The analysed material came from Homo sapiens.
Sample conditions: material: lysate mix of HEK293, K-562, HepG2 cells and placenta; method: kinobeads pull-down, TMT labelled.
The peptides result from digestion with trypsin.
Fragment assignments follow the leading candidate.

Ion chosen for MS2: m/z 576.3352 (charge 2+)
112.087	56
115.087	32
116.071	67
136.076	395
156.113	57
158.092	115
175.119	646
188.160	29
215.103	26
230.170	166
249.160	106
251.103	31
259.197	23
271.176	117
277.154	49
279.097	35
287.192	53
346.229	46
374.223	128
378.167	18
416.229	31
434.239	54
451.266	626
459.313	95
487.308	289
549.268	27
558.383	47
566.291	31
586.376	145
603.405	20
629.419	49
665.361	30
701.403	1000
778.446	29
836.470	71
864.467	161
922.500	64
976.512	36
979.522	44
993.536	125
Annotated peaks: imm R-NH3 at 112.087; imm Y at 136.076; y1-NH3+ at 158.092; y1+ at 175.119; internal VD at 215.103; intact tag at 230.170; internal YL-CO at 249.160; internal DY-CO at 251.103; a1+ at 259.197; y2-NH3+ at 271.176; internal YL at 277.154; internal DY at 279.097; b1+ at 287.192; a2+ at 346.229; b2+ at 374.223; internal VDY at 378.167; y3-NH3+ at 434.239; y3+ at 451.266; a3+ at 459.313; b3+ at 487.308; y4-NH3+ at 549.268; a4+ at 558.383; y4+ at 566.291; b4+ at 586.376; y5+ at 665.361; b5+ at 701.403; y6+ at 778.446; a6+ at 836.470; b6+ at 864.467
What it could be:
1) [+229.1629]-GSLVDYLR (99%)
Mods: a TMT 6/10/11-plex tag on the N-terminus | Formula: C49[13C]4H87N12[15N]O15 | Monoisotopic mass: 1150.6549 Da | Error: +0.8 ppm | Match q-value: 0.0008 | Source protein: Tyrosine-protein kinase CSK (CSK, P41240) | Position in protein: 272-279 | Neutral mass: 1150.656 Da | Residues the ladder does not order: none